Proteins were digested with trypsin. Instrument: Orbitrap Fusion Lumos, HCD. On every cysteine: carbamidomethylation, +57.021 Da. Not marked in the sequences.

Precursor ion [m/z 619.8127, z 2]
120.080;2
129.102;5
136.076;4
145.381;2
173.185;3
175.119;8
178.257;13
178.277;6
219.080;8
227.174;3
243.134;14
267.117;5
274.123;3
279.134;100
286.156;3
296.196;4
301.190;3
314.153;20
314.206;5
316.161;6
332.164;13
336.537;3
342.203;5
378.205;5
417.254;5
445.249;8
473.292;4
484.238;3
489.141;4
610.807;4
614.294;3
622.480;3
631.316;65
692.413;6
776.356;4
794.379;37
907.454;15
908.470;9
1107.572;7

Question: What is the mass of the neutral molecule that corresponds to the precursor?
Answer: First m/z − 1.00728, then × 2: 1237.611 Da.

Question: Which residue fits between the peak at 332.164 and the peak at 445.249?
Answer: The two peaks differ by 113.085; this matches leucine or isoleucine (L/I), residue mass 113.084.

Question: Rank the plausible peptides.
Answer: {"MSLLYPNSTGR": "99%"}

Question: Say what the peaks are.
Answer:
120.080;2 unknown
129.102;5 unknown
136.076;4 Imm-Y
145.381;2 unknown
173.185;3 unknown
175.119;8 y(1)+
178.257;13 unknown
178.277;6 unknown
219.080;8 b(2)+
227.174;3 internal-LL
243.134;14 unknown
267.117;5 unknown
274.123;3 unknown
279.134;100 unknown
286.156;3 unknown
296.196;4 internal-SLL-H2O
301.190;3 unknown
314.153;20 b(3)-H2O+
314.206;5 internal-SLL
316.161;6 y(6)++
332.164;13 b(3)+
336.537;3 unknown
342.203;5 unknown
378.205;5 unknown
417.254;5 a(4)+
445.249;8 b(4)+
473.292;4 unknown
484.238;3 unknown
489.141;4 unknown
610.807;4 precursor-H2O++
614.294;3 y(6)-NH3+
622.480;3 unknown
631.316;65 y(6)+
692.413;6 unknown
776.356;4 unknown
794.379;37 y(7)+
907.454;15 y(8)+
908.470;9 unknown
1107.572;7 y(10)+